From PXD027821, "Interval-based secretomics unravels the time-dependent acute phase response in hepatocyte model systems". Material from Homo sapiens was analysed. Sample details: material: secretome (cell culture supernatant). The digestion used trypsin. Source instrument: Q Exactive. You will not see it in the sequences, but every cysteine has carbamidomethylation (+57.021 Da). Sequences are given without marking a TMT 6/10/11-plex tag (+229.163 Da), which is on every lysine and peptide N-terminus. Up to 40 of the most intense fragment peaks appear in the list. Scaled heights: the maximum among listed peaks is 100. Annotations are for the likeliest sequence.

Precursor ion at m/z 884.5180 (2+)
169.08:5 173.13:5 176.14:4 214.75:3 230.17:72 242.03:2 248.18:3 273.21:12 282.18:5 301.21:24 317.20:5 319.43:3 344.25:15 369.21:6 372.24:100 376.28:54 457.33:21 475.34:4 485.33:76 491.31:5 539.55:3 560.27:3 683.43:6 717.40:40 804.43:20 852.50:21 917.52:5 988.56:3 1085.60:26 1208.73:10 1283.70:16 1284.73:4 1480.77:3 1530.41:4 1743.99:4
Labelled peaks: 230.17 [intact tag], 273.21 [a1+], 282.18 [int(ALP)], 301.21 [b1+], 344.25 [a2+], 369.21 [int(PALS)], 372.24 [b2+], 376.28 [y1+], 457.33 [a3+], 485.33 [b3+], 491.31 [y2+], 683.43 [b5+], 717.40 [y4+], 804.43 [y5+], 917.52 [y6+], 988.56 [y7+], 1085.60 [y8+], 1283.70 [y10+]
Interpretation: AALPTPALSPEDK
Conf.: 0.99
Modifications: only the fixed ones
Share of listed intensity explained: 85%
Bonds covered: 10 of 12